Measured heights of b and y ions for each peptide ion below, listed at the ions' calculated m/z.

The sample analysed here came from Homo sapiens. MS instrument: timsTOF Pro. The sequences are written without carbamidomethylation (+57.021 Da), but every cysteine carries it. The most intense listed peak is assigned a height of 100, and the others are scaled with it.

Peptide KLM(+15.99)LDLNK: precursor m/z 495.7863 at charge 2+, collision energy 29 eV
242.19 48 b(2)
261.16 62 y(2)
374.24 100 y(3)
389.22 14 b(3)
489.27 60 y(4)
502.31 90 b(4)
602.35 28 y(5)
617.33 47 b(5)
730.42 33 b(6)
749.39 54 y(6)
844.46 46 b(7)
862.47 31 y(7)

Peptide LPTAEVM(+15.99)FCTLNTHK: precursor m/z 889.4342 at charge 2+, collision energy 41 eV
284.17 39 y(2)
312.19 88 b(3)
383.23 63 b(4)
385.22 48 y(3)
499.26 9 y(4)
512.27 100 b(5)
611.34 72 b(6)
612.35 51 y(5)
713.39 50 y(6)
758.38 22 b(7)
873.42 35 y(7)
905.44 41 b(8)
1020.49 72 y(8)
1166.52 44 b(10)
1167.53 61 y(9)
1279.61 46 b(11)
1395.64 10 y(11)

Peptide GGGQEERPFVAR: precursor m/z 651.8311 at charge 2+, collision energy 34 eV
246.16 80 y(2)
300.13 53 b(4)
345.22 100 y(3)
429.17 49 b(5)
558.22 41 b(6)
589.35 78 y(5)
714.32 47 b(7)
745.45 56 y(6)
958.44 50 b(9)
1057.51 86 b(10)
1128.54 11 b(11)

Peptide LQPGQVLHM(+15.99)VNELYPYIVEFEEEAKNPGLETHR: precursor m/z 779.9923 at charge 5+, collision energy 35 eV
242.15 39 b(2)
312.18 28 y(2)
339.20 25 b(3)
405.22 54 y(7)^2
413.23 37 y(3)
437.25 37 b(8)^2
462.24 73 y(8)^2
510.77 75 b(9)^2
524.28 33 b(5)
542.27 61 y(4)
617.32 85 b(11)^2
623.35 31 b(6)
626.33 94 y(11)^2
655.35 34 y(5)
681.85 57 b(12)^2
690.85 44 y(12)^2
712.37 100 y(6)
738.39 40 b(13)^2
755.37 48 y(13)^2
809.43 57 y(7)
828.90 60 y(14)^2
868.45 23 b(15)^2
893.42 34 y(15)^2
923.47 38 y(8)
942.96 36 y(16)^2
949.98 62 b(16)^2
999.50 51 y(17)^2
1006.52 49 b(17)^2
1020.53 41 b(9)
1051.56 8 y(9)
1056.05 31 b(18)^2
1081.03 37 y(18)^2
1122.60 34 y(10)
1129.56 43 y(19)^2
1211.09 78 y(20)^2
1233.64 33 b(11)
1251.64 50 y(11)
1267.63 18 y(21)^2
1380.69 9 y(12)

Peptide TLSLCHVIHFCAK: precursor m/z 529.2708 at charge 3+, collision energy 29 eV
302.17 30 b(3)
378.18 54 y(3)
415.26 27 b(4)
437.73 25 y(7)^2
506.26 41 y(8)^2
525.25 100 y(4)
586.28 33 y(9)^2
642.82 30 y(10)^2
662.31 55 y(5)
686.34 90 y(11)^2
712.34 21 b(6)
720.35 6 b(12)^2
775.39 22 y(6)
811.41 6 b(7)
874.46 59 y(7)
924.50 21 b(8)
1011.52 24 y(8)
1171.55 5 y(9)

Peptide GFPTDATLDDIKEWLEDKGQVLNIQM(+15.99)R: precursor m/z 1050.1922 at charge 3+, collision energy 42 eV
450.21 14 y(3)
518.22 81 b(5)
563.30 49 y(4)
589.26 82 b(6)
601.84 88 y(10)^2
659.35 71 y(11)^2
677.34 42 y(5)
690.31 54 b(7)
790.42 42 y(6)
803.39 68 b(8)
889.49 71 y(7)
937.98 96 y(15)^2
1002.02 15 y(16)^2
1038.00 56 b(18)^2
1074.57 35 y(9)
1146.53 14 b(11)
1180.08 35 b(21)^2
1230.13 76 y(20)^2
1280.66 15 y(21)^2
1373.69 100 y(23)^2
1424.21 88 y(24)^2
1472.74 83 y(25)^2
1559.82 21 y(13)
1589.75 15 b(14)

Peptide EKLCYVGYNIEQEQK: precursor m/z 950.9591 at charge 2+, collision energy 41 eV
258.14 100 b(2)
275.17 49 y(2)
371.23 50 b(3)
404.21 50 y(3)
531.26 36 b(4)
532.27 58 y(4)
661.32 49 y(5)
694.32 38 b(5)
774.40 20 y(6)
793.39 61 b(6)
850.41 34 b(7)
888.44 57 y(7)
1013.48 21 b(8)
1051.51 22 y(8)
1108.53 54 y(9)
1207.60 23 y(10)
1240.60 51 b(10)

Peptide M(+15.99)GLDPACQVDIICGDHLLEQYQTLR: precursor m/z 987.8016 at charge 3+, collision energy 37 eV
205.06 51 b(2)
318.15 35 b(3)
389.25 21 y(3)
433.18 88 b(4)
517.31 31 y(4)
530.23 18 b(5)
601.27 100 b(6)
680.37 7 y(5)
736.88 54 y(12)^2
761.30 20 b(7)
808.43 41 y(6)
873.44 11 y(14)^2
889.35 43 b(8)
929.98 44 y(15)^2
956.42 49 b(17)^2
987.49 54 y(16)^2
988.42 29 b(9)
1037.03 38 y(17)^2
1050.56 30 y(8)
1101.05 39 y(18)^2
1163.64 38 y(9)
1181.07 50 y(19)^2
1216.53 58 b(11)
1216.59 25 y(20)^2
1223.05 35 b(21)^2
1265.11 60 y(21)^2
1322.63 18 y(22)^2
1329.62 29 b(12)

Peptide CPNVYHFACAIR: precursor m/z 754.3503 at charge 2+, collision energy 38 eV
359.24 56 y(3)
372.13 66 b(3)
471.20 100 b(4)
519.27 32 y(4)
590.31 38 y(5)
634.27 39 b(5)
737.38 39 y(6)
771.32 65 b(6)
874.44 55 y(7)
1037.50 90 y(8)
1136.57 8 y(9)
1250.61 24 y(10)

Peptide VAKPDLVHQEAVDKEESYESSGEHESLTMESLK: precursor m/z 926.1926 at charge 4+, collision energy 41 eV
299.21 56 b(3)
347.23 48 y(3)
494.78 98 b(9)^2
511.29 28 b(5)
587.79 73 y(10)^2
594.82 67 b(11)^2
607.31 100 y(5)
624.37 36 b(6)
652.31 44 y(11)^2
680.82 24 y(12)^2
708.36 22 y(6)
723.44 27 b(7)
724.34 96 y(13)^2
767.86 39 y(14)^2
821.44 28 y(7)
830.44 52 b(15)^2
860.50 35 b(8)
894.96 9 b(16)^2
908.48 47 y(8)
913.91 89 y(16)^2
957.43 34 y(17)^2
1021.95 45 y(18)^2
1037.52 35 y(9)
1086.47 54 y(19)^2
1117.60 41 b(10)
1150.52 20 y(20)^2